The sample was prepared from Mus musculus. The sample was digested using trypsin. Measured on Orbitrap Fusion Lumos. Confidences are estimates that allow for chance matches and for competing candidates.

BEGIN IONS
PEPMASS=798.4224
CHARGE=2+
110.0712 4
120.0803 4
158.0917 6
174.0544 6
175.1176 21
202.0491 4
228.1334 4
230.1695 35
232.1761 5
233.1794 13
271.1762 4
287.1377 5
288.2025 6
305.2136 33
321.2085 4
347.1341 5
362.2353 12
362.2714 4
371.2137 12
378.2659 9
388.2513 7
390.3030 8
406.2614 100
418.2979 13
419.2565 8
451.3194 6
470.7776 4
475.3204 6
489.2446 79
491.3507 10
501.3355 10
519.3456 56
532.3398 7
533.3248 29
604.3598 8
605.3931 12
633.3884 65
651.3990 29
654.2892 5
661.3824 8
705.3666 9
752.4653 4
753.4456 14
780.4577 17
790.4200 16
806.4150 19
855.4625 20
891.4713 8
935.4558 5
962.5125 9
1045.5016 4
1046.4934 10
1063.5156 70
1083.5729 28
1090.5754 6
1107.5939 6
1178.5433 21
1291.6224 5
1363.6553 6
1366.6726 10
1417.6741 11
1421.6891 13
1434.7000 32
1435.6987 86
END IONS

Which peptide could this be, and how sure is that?
1. (tmtpro)-LDQETAQW(diox)LR [90%]

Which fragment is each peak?
158.0917 = y1-NH3+ | 175.1176 = y1+ | 271.1762 = y2-NH3+ | 288.2025 = y2+ | 305.2136 = intact tag | 390.3030 = a1+ | 418.2979 = b1+ | 489.2446 = y3-NH3+ | 533.3248 = b2+ | 633.3884 = a3+ | 661.3824 = b3+ | 705.3666 = y5+ | 790.4200 = b4+ | 806.4150 = y6+ | 891.4713 = b5+ | 935.4558 = y7+ | 962.5125 = b6+ | 1045.5016 = y8-H2O+ | 1046.4934 = y8-NH3+ | 1063.5156 = y8+ | 1090.5754 = b7+ | 1178.5433 = y9+

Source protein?
Phosphopentomutase (Pgm2, Q7TSV4), residues 23 to 32.

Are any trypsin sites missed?
Count: 0.